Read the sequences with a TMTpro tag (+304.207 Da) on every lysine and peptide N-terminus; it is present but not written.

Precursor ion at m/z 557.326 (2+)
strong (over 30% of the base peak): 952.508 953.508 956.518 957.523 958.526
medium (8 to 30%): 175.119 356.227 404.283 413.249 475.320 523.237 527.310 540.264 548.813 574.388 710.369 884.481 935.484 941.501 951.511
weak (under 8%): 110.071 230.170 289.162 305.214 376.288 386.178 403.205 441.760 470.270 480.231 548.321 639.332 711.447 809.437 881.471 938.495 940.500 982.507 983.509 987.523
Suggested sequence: VAVHNGGR [very high, 99%]
Molecular formula: C41[13C]7H81N15[15N]2O13
Theoretical neutral mass: 1112.6375 Da
Intensity explained: 29%
Bond coverage: 7 of 7
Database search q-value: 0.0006
Taxon: Saccharomyces cerevisiae
Observed mass: 1112.637 Da
Residues the ladder does not order: none
Fragment annotation: 110.071 -> imm(H) | 175.119 -> y1 | 289.162 -> y3 | 305.214 -> cleaved tag | 356.227 -> b4^2 | 376.288 -> a1 | 386.178 -> y4-NH3 | 403.205 -> y4 | 404.283 -> b1 | 413.249 -> b5^2 | 441.760 -> b6^2 | 470.270 -> b7^2 | 475.320 -> b2 | 523.237 -> y5-NH3 | 540.264 -> y5 | 548.321 -> parent-H2O^2 | 548.813 -> parent-NH3^2 | 574.388 -> b3 | 639.332 -> y6 | 710.369 -> y7 | 711.447 -> b4

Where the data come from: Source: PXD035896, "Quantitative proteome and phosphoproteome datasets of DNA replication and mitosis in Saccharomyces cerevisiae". Sample species: Saccharomyces cerevisiae. Digestion: trypsin. The fragmentation method was HCD.